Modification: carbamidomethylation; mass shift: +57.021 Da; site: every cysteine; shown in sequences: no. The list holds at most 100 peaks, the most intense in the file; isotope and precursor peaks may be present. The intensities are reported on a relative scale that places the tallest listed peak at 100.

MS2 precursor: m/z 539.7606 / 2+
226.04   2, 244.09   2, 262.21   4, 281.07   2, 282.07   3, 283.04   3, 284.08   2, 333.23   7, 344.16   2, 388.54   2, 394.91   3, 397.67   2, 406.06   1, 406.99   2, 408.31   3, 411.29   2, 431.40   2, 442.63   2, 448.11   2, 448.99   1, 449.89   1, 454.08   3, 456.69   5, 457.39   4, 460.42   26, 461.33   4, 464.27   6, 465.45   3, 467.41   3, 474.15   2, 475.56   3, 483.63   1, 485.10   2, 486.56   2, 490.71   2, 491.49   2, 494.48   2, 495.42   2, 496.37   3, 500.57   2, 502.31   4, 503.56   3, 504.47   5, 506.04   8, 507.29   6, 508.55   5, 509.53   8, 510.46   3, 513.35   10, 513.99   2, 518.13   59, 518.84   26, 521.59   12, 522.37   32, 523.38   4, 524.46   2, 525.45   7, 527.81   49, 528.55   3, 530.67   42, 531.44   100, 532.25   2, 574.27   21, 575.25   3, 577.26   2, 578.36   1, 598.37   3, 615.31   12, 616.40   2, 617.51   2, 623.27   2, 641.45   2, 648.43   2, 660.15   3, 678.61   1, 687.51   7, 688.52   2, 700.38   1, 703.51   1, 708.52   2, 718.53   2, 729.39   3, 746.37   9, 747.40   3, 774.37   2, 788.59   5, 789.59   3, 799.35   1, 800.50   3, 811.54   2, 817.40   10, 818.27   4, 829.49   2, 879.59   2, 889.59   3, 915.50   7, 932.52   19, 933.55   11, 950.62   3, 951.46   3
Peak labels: y2 262.21 | y3 333.23 | y4 464.27 | b4 502.31 | precursor-H2O^2 530.67 | y5 577.26 | b5-NH3 598.37 | b5 615.31 | b5 isotope 616.40 | y6 648.43 | b6-NH3 729.39 | b6 746.37 | b6 isotope 747.40 | b7 817.40 | b7 isotope 818.27 | b8-NH3 915.50 | b8 932.52 | b8 isotope 933.55
Likeliest peptide: [Carbamyl]-RCAALMADK, fair, 70%
Observed mass: 1077.507 Da

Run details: The biological source of the sample is Bacillus subtilis subsp. subtilis str. 168. Cells sonicated; optional small-protein enrichment on 8.5 nm pore styrene-divinylbenzene resin; TCEP/iodoacetamide; digestion with trypsin, Lys-C or Arg-C (RapiGest in main experiment); C18 tips; nanoLC C18 20 cm; top20 CID on Orbitrap Elite or top10 HCD on Q Exactive. Recorded for this sample: strain: 168 trp+; material: cells; extract: Lys-C digest; method: LTQ Orbitrap Elite, CID. The sample was digested using trypsin. Fragmentation | CID. Fragments were measured at unit resolution, so match them within 0.5 m/z.